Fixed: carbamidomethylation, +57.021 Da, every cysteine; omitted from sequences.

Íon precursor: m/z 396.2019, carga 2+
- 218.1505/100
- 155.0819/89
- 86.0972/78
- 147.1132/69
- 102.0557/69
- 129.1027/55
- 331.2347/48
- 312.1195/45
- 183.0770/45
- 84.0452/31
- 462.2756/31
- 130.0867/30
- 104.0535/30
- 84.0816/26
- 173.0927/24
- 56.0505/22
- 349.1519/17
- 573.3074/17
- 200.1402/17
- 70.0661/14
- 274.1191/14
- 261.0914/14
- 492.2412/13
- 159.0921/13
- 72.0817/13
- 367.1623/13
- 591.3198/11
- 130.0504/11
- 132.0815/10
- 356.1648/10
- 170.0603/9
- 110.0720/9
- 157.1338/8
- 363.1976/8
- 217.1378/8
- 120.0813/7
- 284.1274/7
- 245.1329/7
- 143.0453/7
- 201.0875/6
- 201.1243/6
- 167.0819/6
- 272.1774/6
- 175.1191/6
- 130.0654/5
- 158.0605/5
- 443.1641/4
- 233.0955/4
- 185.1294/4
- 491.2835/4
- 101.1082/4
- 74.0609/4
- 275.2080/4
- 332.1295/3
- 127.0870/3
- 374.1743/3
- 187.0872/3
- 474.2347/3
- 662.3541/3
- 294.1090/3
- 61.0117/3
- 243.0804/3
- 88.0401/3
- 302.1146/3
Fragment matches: 147.11 -> y1, 218.15 -> y2, 331.23 -> y3, 462.28 -> y4, 591.32 -> y5, 662.35 -> y6, 201.09 -> b2, 129.10 -> y1-H2O, 130.09 -> y1-NH3, 200.14 -> y2-H2O, 201.12 -> y2-NH3, 573.31 -> y5-H2O, 183.08 -> b2-H2O, 312.12 -> b3-H2O, 443.16 -> b4-H2O, 102.06 -> a1, 173.09 -> a2, 157.13 -> internal LA-CO, 185.13 -> internal LA, 217.14 -> internal ML-CO, 233.10 -> internal EM-CO, 243.08 -> internal EM-H2O, 245.13 -> internal ML, 261.09 -> internal EM, 332.13 -> internal AEM, 356.16 -> internal EML-H2O, 374.17 -> internal EML, 84.05 -> imm(E-H2O), 84.08 -> imm(K-NH3), 86.10 -> imm(L/I), 101.11 -> imm(K), 104.05 -> imm(M)
Sequences that fit:
1. EAEMLAK (99%)
Calculated mass: 790.3895 Da | Precursor mass error: -0.3 ppm | Explained intensity: 71% | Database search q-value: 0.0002 | Protein: Small ribosomal subunit protein mS41 (FUG_LOCUS343164, A0A4E9DUH0) | Order taken from the database: none

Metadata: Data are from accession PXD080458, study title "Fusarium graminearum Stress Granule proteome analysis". Derived from Fusarium graminearum. Experimental condition: extract: stress granule-enriched fraction. Digest: trypsin. Data were collected on Q Exactive.